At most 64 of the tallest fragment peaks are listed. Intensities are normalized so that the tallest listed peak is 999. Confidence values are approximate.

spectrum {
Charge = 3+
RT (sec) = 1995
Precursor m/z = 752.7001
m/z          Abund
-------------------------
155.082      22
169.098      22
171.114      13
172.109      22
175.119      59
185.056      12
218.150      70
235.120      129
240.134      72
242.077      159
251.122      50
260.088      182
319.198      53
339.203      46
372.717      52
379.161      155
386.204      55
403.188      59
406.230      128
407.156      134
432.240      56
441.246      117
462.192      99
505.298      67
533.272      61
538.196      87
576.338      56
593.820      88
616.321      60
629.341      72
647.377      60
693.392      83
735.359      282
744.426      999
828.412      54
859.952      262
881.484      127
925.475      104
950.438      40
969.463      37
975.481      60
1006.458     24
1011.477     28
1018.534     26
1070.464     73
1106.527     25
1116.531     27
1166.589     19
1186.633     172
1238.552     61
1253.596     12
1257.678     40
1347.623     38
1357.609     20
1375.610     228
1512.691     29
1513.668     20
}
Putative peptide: GSDFMFGEKAPAHHPAAVSTAK
Probability: 0.99
Precursor mass error: -0.4 ppm
Explained intensity: 78%
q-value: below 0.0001
Source protein: RRP12-like protein (Rrp12, Q6P5B0)
Protein positions: 266-287
Protein's organism: Mus musculus
Peak assignments:
169.098  internal AP
171.114  internal AV
218.150  y2
235.120  internal HP
240.134  internal APA
242.077  b3-H2O
260.088  b3
319.198  y3
339.203  internal PAAV
372.717  y8^2
379.161  a4
386.204  internal GEKA
406.230  y4
407.156  b4
432.240  y9-H2O^2
441.246  y9^2
505.298  y5
538.196  b5
576.338  y6
593.820  y12^2
629.341  y13^2
647.377  y7
693.392  y14^2
744.426  y8
859.952  y17^2
881.484  y9
925.475  y18^2
1070.464  b10
1186.633  y12
1238.552  b12
1257.678  y13
1347.623  a13
1357.609  b13-H2O
1375.610  b13

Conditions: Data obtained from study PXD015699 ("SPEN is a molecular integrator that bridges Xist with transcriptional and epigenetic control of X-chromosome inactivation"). Organism(s): Mus musculus. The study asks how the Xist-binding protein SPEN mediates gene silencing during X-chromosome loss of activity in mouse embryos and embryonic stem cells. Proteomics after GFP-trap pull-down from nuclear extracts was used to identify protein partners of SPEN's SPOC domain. Sample conditions: material: nuclear extract; extract: GFP-trap immunoprecipitate. The proteins were cleaved with trypsin. Acquisition: HCD on Q Exactive HF-X.